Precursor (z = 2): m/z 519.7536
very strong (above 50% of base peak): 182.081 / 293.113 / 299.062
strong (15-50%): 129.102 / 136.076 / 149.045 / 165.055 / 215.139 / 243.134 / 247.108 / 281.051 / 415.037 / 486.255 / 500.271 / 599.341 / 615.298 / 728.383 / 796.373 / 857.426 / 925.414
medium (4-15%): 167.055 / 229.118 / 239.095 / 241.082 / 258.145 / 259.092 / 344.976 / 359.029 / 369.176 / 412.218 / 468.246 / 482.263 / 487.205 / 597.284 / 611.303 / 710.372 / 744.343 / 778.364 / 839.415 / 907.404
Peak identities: {"182.081": "y1 +Y", "796.373": "y6", "925.414": "y7 +E", "243.134": "b2 +LE", "500.271": "b4 +KE", "599.341": "b5 +V", "728.383": "b6 +E", "857.426": "b7 +E", "293.113": "y2-H2O", "778.364": "y6-H2O", "907.404": "y7-H2O", "482.263": "b4-H2O", "710.372": "b6-H2O", "839.415": "b7-H2O", "215.139": "a2", "229.118": "int. EV", "241.082": "int. EE-H2O", "258.145": "int. EK", "259.092": "int. EE", "486.255": "int. EKEV", "487.205": "int. EVEE", "136.076": "immonium Y"}
Suggested sequence: LEKEVEEY 0.60; else IEKEVEEY 0.40
Observed mass: 1037.493 Da

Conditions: The sample is from Homo sapiens. Experimental condition: extract: HLA-I bound peptides (immunoprecipitation). Peptides analyzed as is, no protease digest. The spectra come from Orbitrap Fusion Lumos, and fragmentation was by HCD.